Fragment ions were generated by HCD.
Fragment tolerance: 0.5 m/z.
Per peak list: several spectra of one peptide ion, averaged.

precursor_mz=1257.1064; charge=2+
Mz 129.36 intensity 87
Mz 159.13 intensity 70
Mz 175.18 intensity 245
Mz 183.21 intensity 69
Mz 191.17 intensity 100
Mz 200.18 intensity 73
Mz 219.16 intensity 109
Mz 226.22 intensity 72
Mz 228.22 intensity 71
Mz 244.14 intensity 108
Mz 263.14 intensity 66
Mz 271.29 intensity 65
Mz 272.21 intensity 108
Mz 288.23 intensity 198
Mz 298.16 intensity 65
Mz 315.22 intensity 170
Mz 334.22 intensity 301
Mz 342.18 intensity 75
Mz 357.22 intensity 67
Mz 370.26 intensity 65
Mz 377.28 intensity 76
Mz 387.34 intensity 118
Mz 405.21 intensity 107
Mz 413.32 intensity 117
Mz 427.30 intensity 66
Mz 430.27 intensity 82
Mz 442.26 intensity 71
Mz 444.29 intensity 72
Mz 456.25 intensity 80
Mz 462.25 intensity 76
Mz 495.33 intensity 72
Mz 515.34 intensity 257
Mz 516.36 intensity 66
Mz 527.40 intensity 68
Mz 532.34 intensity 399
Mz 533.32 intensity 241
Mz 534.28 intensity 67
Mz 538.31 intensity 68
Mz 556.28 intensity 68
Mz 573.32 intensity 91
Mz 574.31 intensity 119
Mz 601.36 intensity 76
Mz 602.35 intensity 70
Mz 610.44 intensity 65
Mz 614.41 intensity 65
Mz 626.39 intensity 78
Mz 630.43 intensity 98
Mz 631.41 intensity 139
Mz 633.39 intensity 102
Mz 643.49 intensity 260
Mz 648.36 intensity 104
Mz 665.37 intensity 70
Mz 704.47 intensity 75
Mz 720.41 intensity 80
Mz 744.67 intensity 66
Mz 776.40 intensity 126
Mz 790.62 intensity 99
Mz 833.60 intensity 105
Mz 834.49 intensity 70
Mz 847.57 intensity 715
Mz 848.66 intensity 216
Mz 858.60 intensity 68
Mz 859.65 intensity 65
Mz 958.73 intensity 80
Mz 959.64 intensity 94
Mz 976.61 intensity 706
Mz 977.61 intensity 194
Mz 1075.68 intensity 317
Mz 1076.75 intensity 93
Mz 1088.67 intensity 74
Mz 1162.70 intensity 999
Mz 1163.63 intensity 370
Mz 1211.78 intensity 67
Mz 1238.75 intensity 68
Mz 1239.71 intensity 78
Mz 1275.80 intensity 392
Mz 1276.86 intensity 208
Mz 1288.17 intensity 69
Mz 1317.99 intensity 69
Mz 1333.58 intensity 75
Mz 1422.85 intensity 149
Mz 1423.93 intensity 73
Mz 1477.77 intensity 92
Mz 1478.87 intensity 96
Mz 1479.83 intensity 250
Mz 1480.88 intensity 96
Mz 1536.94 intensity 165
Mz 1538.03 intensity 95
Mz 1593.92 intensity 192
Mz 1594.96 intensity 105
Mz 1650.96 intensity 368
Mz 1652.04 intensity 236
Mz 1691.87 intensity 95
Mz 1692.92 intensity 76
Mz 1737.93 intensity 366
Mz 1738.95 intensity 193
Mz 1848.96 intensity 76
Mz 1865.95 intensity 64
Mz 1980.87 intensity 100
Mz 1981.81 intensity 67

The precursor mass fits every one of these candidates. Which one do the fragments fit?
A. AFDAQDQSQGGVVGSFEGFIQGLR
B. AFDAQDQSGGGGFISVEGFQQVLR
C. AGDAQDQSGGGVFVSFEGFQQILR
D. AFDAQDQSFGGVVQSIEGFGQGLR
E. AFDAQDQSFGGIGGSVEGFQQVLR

(B)
b and y ion matches: 15 for A, 26 for B, 5 for C, 14 for D and 22 for E.

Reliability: 99%
Interpreted peaks: 1162.70 (y10) | 847.57 (y7) | 976.61 (y8) | 1275.80 (y11) | 1163.63 (y10+i) | 1650.96 (y16) | 1737.93 (y17) | 1075.68 (y9) | 334.22 (b3) | 643.49 (y5) | 515.34 (b5-H2O or y4) | 1479.83 (y13) | 175.18 (y1) | 533.32 (b5) | 1652.04 (y16+i) | 848.66 (y7+i) | 1276.86 (y11+i) | 288.23 (y2) | 1738.95 (y17+i) | 1593.92 (y15) | 1536.94 (y14) | 1422.85 (y12) | 631.41 (b6-NH3) | 776.40 (b7) | 387.34 (y3) | 219.16 (b2) | 405.21 (b4) | 1594.96 (y15+i) | 648.36 (b6) | 1980.87 (b20-H2O or y19) | 191.17 (a2) | 790.62 (y6) | 630.43 (b6-H2O) | 1480.88 (y13+i) | 1538.03 (y14+i) | 959.64 (y8-NH3 or b10-H2O) | 1076.75 (y9+i) | 958.73 (y8-H2O) | 626.39 (y5-NH3) | 1848.96 (y18-NH3) | 377.28 (a4) | 1333.58 (b14-H2O) | 1423.93 (y12+i) | 1238.75 (b13) | 534.28 (b5+i) | 271.29 (y2-NH3) | 370.26 (y3-NH3) | 1865.95 (y18)